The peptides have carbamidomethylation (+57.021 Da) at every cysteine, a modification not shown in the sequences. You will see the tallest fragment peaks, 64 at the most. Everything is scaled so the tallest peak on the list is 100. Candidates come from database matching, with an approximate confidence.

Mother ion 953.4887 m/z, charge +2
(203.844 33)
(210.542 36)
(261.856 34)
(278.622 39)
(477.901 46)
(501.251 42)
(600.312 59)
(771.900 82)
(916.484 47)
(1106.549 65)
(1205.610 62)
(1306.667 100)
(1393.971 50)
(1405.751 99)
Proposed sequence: TYVHVTVLEYDSGGPLR
Probability correct: 0.90
Chemical formula: C86H132N22O27; Theoretical neutral mass: 1904.9632 Da; Backbone bonds with an ion: 5 of 16; Source protein: Uncharacterized protein (FEAC_24950, A0A0D8FU75); Location: 90-106; Organism: Ferrimicrobium acidiphilum; Order taken from the database: T1-V3, T6-V7, L8-Y10, D11-R17
Annotation: 501.251 [b4] | 600.312 [b5] | 771.900 [y14^2] | 1106.549 [y10] | 1205.610 [b10] | 1306.667 [y12] | 1405.751 [y13]

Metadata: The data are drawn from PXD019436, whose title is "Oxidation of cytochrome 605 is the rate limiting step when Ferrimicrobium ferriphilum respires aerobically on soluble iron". Origin (species): Ferrimicrobium acidiphilum DSM 19497. The sample: strain: DSM 19497; material: cells. Peptides were generated by digestion with trypsin. Fragmentation was carried out by HCD, with Orbitrap Fusion as the instrument.